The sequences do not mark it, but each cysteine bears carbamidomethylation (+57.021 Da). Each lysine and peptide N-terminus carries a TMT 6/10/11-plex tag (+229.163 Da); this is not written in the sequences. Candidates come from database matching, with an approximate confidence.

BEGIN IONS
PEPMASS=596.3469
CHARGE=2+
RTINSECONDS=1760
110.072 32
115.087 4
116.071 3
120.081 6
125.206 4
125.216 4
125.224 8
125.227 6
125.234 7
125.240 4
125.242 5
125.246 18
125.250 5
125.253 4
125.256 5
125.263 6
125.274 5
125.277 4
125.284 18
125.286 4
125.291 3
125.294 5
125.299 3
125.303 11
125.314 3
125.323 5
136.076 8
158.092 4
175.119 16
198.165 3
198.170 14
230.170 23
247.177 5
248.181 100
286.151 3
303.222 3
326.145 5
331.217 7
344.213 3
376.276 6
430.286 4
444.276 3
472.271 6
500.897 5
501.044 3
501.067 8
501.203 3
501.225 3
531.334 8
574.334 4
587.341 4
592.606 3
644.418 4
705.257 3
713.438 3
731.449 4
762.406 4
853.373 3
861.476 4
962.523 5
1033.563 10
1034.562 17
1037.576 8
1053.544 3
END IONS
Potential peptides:
1. TVTLSTGQR (85%)
Modifications: only the fixed ones; Monoisotopic mass: 1190.6822 Da; Cleavages seen: 6 of 8; Protein match: alcohol dehydrogenase (NADP(+)) (A0A8C4Z319); Position in protein: 9-17; Taxon: Gadus morhua; Measured neutral mass: 1190.679 Da; Residues the ladder does not order: T6-Q8
Ions assigned: 158.09 = y1-NH3; 175.12 = y1; 230.17 = tag ion; 286.15 = y2-NH3; 303.22 = a1; 331.22 = b1; 430.29 = b2; 531.33 = b3; 587.34 = precursor-H2O++; 644.42 = b4; 713.44 = b5-H2O; 731.45 = b5; 762.41 = y7; 861.48 = y8

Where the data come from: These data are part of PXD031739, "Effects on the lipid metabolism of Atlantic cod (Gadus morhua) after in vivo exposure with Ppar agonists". The sample was sourced from Gadus morhua. Liver lysed in urea, trypsin digested, TMT 10-plex labelled, high-pH reversed-phase fractionated into 8 fractions, 2-hour nano-LC gradient, Q Exactive HF. Experimental condition: material: liver. Digest: trypsin. Dissociation method: HCD.